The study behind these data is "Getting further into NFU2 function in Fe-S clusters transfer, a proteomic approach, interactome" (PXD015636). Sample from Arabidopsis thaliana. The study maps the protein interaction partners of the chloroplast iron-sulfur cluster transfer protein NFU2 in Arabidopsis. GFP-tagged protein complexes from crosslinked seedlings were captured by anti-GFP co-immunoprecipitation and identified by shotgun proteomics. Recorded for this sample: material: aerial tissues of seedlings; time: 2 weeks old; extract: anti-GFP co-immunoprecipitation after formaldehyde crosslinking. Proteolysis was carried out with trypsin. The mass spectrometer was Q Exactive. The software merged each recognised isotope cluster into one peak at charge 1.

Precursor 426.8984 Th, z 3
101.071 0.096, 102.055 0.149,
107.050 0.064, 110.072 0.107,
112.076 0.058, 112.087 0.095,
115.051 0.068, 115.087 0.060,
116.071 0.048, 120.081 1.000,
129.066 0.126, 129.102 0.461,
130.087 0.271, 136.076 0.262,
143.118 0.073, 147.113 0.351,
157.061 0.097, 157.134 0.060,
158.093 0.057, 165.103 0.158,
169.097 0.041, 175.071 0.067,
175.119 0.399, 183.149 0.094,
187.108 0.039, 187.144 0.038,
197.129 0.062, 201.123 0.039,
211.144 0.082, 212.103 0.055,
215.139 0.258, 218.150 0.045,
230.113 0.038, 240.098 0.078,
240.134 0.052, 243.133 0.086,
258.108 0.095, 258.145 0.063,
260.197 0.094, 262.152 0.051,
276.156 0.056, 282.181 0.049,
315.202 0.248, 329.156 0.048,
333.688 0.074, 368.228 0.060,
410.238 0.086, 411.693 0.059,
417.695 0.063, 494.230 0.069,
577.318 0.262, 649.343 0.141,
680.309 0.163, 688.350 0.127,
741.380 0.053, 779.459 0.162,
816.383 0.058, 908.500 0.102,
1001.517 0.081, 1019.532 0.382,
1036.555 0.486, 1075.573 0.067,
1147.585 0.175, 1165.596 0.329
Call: LEQEIATYRR
Probability: 99%
Elemental formula: C55H91N17O18; Precursor mass error: +0.4 ppm; Bonds covered: 6 of 9; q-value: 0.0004; Neutral mass: 1277.673 Da
Labelled peaks: 175.119 [y1], 333.688 [y5(2+)], 779.459 [y6], 908.500 [y7], 1036.555 [y8], 1165.596 [y9], 243.133 [b2], 158.093 [y1-NH3], 577.318 [y4-H2O], 649.343 [y5-NH3], 1019.532 [y8-NH3], 1147.585 [y9-H2O], 215.139 [a2], 101.071 [imm. Q], 102.055 [imm. E], 112.087 [imm. R-NH3], 136.076 [imm. Y]